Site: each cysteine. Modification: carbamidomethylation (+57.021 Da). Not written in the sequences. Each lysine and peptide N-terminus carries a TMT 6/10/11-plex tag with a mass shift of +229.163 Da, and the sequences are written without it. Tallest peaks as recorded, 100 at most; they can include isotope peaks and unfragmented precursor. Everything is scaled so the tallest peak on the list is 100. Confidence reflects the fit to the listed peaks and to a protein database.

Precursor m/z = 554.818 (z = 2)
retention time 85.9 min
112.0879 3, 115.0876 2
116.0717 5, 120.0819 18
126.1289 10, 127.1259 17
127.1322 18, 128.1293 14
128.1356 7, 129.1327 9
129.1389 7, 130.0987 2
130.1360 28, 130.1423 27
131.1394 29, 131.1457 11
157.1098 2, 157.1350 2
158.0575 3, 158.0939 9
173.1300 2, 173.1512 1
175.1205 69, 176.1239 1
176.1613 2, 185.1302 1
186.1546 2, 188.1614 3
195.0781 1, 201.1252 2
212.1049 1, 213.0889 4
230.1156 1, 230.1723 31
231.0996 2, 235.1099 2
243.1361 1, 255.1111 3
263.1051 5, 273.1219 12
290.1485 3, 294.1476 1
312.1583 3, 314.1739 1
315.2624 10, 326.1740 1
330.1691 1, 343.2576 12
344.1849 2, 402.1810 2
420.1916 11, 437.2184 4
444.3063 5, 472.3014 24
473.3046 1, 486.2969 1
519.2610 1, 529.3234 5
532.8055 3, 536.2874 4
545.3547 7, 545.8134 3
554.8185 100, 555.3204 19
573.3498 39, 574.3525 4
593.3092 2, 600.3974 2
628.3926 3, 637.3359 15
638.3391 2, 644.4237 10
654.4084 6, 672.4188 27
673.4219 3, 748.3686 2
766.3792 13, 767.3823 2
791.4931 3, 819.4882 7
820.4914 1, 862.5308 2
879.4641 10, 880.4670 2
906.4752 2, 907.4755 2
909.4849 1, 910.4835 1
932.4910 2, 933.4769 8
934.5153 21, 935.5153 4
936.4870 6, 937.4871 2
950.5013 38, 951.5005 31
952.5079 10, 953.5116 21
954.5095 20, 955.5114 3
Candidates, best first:
1) LETVFDR	secure
Molecular formula: C47[13C]4H82N11[15N]O15; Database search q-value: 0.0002; From protein: Carbon monoxide dehydrogenase (Dhaf_2798, B8FXA3); Location: 45-51; Measured neutral mass: 1107.621 Da; Order not fixed by the main ion series: none
Fragment assignments: [(554.82, "precursor 2+"), (175.12, "y1"), (573.35, "b3"), (230.17, "whole tag"), (131.14, "reporter"), (130.14, "reporter"), (130.14, "reporter"), (672.42, "b4"), (472.30, "b2"), (934.52, "b6"), (555.32, "precursor 2+ isotope"), (120.08, "F immonium"), (127.13, "reporter"), (127.13, "reporter"), (637.34, "y5"), (128.13, "reporter"), (766.38, "y6"), (343.26, "b1"), (273.12, "y2-NH3"), (131.15, "reporter"), (420.19, "y3-NH3"), (315.26, "a1"), (644.42, "a4"), (126.13, "reporter"), (158.09, "y1-NH3"), (129.13, "reporter"), (129.14, "reporter"), (545.35, "a3"), (819.49, "b5"), (128.14, "reporter"), (654.41, "b4-H2O"), (263.11, "int(FD)"), (444.31, "a2"), (935.52, "b6 isotope"), (437.22, "y3"), (213.09, "int(ET-H2O)"), (536.29, "y4"), (574.35, "b3 isotope"), (545.81, "precursor-H2O 2+"), (290.15, "y2"), (673.42, "b4 isotope"), (791.49, "a5"), (112.09, "R-NH3 immonium"), (312.16, "int(ETV-H2O)"), (748.37, "y6-H2O"), (231.10, "int(ET)"), (201.13, "int(TV)"), (173.13, "int(TV-CO)"), (235.11, "int(FD-CO)"), (767.38, "y6 isotope"), (638.34, "y5 isotope"), (157.11, "y1-H2O"), (473.30, "b2 isotope"), (176.12, "y1 isotope"), (330.17, "int(ETV)"), (519.26, "y4-NH3"), (820.49, "b5 isotope")]

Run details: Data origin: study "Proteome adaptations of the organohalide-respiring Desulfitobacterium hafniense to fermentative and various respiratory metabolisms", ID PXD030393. The sample under study is from Desulfitobacterium hafniense DCB-2. Experimental condition: strain: DCB-2; material: cells; extract: OFF-Gel peptide fraction; fraction: 01. Enzymatic digestion was performed using trypsin. Run on Orbitrap Fusion Lumos, fragmented with HCD.